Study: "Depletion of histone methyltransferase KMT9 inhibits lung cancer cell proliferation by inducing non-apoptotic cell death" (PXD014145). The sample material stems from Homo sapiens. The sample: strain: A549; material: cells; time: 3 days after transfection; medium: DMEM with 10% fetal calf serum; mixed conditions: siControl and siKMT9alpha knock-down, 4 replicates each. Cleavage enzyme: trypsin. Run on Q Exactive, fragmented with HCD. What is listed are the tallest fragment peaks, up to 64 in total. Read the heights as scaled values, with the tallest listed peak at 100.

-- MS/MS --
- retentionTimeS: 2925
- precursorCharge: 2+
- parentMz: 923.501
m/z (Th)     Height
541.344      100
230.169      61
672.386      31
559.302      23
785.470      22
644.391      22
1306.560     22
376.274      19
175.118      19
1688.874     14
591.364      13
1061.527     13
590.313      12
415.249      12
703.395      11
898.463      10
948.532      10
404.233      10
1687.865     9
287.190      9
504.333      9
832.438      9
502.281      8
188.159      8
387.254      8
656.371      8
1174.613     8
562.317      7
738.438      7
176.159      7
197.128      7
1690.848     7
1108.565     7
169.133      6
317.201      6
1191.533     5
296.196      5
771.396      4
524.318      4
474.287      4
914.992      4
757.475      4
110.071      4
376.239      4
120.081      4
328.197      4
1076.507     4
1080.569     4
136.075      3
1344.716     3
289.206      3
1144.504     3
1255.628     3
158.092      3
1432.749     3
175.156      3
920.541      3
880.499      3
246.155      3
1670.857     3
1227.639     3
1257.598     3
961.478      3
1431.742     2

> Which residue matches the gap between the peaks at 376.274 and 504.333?
With a residue mass of 128.059, glutamine (Q) matches the gap of 128.059.

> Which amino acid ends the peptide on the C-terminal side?
It is lysine (K).

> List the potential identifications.
  (+229.16)-GQSGIIYC(+57.02)FSQK(+229.16), very strong, 99%

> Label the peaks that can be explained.
ion	m/z
y1	376.274
y2	504.333
y3	591.364
y4	738.438
y5	898.463
y6	1061.527
y7	1174.613
y9	1344.716
y10	1431.742
b1	287.190
b2	415.249
b3	502.281
b4	559.302
b5	672.386
b6	785.470
b7	948.532
b8	1108.565
b9	1255.628
y11-H2O^2	771.396
a2	387.254
a3	474.287
a5	644.391
a6	757.475
a7	920.541
a8	1080.569
a9	1227.639
precursor-NH3^2	914.992
F immonium	120.081
Y immonium	136.075
intact tag	230.169
y10 13C	1432.749
Likely also present: (+229.16)-SSWLEEDDDPVVAR, 2+, precursor 923.95. Ions: y1 175.118, y2 246.155, b2 404.233, y5 541.344, b3 590.313, y6 656.371, b4 703.395, b5 832.438, b6 961.478, b7 1076.507, y10 1144.504, b8 1191.533, y11 1257.598, b9 1306.560